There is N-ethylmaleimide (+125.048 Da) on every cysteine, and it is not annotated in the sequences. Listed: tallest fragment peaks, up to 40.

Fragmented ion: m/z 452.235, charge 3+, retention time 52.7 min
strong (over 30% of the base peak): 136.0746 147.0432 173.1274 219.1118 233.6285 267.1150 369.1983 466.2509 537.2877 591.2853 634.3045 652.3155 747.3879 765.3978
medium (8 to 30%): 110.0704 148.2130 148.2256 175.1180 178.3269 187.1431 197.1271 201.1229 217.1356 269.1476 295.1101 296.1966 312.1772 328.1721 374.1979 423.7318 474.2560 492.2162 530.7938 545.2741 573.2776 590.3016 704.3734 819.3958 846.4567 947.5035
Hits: no reliable match
Precursor neutral mass: 1353.683 Da

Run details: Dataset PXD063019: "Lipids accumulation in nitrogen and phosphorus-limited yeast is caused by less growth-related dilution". The study's record names Yarrowia lipolytica and Rhodotorula toruloides. Experimental condition: strain: IFO0880; material: cells; method: label-free data-dependent acquisition, Orbitrap Fusion Lumos. Digest: trypsin. Fragmentation technique: HCD.